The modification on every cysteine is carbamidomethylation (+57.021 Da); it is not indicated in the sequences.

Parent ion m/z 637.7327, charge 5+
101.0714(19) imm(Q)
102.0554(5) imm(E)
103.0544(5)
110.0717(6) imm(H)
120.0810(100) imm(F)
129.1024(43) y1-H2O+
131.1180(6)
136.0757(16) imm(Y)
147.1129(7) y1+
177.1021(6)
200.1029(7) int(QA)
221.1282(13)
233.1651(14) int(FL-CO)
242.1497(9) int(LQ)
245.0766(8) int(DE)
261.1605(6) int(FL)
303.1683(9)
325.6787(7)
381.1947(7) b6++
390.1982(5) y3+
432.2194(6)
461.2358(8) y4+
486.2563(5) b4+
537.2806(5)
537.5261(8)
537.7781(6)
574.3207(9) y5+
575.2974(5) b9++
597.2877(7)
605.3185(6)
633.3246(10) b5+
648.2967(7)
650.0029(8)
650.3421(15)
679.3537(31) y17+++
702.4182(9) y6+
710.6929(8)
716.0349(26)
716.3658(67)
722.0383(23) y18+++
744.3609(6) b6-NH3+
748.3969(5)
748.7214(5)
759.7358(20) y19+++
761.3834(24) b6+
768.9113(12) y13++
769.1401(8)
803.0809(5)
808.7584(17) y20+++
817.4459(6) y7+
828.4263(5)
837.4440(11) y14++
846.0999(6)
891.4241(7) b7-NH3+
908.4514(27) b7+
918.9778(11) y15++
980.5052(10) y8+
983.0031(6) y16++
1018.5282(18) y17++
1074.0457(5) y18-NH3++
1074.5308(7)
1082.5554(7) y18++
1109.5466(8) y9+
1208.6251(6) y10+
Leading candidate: IKDEFQFLQAQYHSLKVEYDKLANEK
Confidence: confident
Other contenders: none close
PTMs: none | Formula: C146H222N36O44 | Intensity explained: 68% | Cleavages seen: 19 of 25 | Organism: Homo sapiens | Neutral mass: 3183.627 Da | Residues the ladder does not order: I1-E4, S14-K16, N24-E25

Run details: Sample: Homo sapiens. The protease here was trypsin. Fragment ions were generated by HCD.